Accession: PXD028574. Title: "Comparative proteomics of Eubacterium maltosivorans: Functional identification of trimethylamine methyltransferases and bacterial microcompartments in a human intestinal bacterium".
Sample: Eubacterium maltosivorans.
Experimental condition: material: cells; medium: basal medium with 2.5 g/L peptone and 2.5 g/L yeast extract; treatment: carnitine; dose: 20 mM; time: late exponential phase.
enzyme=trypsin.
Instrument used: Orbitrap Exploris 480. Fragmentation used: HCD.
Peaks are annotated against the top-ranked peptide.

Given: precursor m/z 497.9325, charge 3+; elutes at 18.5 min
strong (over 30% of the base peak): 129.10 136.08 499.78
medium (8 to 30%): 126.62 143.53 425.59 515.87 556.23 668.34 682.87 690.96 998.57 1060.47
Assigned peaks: {"998.57": "y(8)", "499.78": "y(8) 2+", "668.34": "y(11) 2+", "129.10": "a(2)", "136.08": "Y immonium"}
Peptide call: GVYSSPEEVLQRK
Match probability: 60%
Measured neutral mass: 1490.776 Da